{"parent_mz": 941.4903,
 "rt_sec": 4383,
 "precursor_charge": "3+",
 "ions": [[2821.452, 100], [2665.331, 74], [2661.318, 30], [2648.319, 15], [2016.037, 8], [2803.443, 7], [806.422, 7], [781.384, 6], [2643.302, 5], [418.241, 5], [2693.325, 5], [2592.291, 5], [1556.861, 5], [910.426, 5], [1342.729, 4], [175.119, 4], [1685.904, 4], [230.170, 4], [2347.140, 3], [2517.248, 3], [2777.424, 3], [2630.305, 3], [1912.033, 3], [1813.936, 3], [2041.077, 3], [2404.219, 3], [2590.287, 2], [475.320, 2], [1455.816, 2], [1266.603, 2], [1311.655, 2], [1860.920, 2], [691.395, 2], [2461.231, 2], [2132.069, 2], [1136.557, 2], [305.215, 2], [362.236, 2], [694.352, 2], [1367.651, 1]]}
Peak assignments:
175.119 → y1
418.241 → y4
694.352 → y6
781.384 → y7
910.426 → y8
1342.729 → y9
1455.816 → y10
1556.861 → y11
1685.904 → y12
2132.069 → y16
2461.231 → y19
362.236 → b1
475.320 → b2
691.395 → b4
806.422 → b5
1266.603 → b9
1367.651 → b10
305.215 → whole tag
Best hit: [TMTpro]-GLSEDTTEETLK[TMTpro]ESFEGSVR
Conf.: high, 99%
Molecular formula: C108[13C]14H198N26[15N]4O45
Calculated mass: 2821.4478 Da
Matched intensity: 17%
Bonds covered: 13 of 19
Precursor neutral mass: 2821.449 Da

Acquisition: Sample from Rattus norvegicus. Recorded for this sample: material: hippocampus; time: young adult (8 weeks old at start); tmt mix: ethanol gavage and water gavage rats; fraction: 14. The sample was digested using trypsin. Measured on Q Exactive HF.